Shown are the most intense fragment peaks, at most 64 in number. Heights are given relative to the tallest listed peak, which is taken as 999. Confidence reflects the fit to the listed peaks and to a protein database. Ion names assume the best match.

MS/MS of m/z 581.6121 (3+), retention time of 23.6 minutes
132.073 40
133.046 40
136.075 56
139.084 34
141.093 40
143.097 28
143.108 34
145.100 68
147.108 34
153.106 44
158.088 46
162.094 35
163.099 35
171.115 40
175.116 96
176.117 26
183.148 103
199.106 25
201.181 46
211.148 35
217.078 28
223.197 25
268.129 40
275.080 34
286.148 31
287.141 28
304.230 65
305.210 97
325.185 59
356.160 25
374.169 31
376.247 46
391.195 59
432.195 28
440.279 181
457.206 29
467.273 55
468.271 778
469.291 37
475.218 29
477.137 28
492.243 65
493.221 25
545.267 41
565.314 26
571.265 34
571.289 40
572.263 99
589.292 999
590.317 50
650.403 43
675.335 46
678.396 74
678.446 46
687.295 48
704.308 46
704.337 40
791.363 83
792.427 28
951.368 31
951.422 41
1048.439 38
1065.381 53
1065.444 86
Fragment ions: Y immonium (136.075) | y1 (175.116) | PT internal (199.106) | NC(+57.02) internal (275.080) | y2-18 (286.148) | intact tag (305.210) | PLN internal (325.185) | y3-17 (374.169) | y3 (391.195) | a1 (440.279) | b1 (468.271) | y4-17 (475.218) | NC(+57.02)SD internal (477.137) | y4 (492.243) | y5-18 (571.289) | y5-17 (572.263) | y5 (589.292) | y6-17 (687.295) | y6 (704.308) | y7 (791.363) | y8 (951.368) | y9 (1065.444)
Top hit: (+304.21)-YPLNC(+57.02)SDPTSER, 99%
Modifications: an iTRAQ 8-plex tag on the N-terminus and carbamidomethylation on C5; Monoisotopic mass: 1741.8248 Da; Precursor mass error: -5.9 ppm; Explained intensity: 64%; Bond coverage: 9 of 11; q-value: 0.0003; Source protein: Tyrosine-protein phosphatase non-receptor type (PTPN6, A0ABI7YN24); Protein's organism: Felis catus; Order not fixed by the main ion series: P2-L3, S10-E11

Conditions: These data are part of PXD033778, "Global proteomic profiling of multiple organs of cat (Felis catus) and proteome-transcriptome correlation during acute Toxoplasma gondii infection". Species: Felis catus. Sample details: time: 7 days post-infection. The digest was prepared with trypsin. Spectrometer: TripleTOF 5600.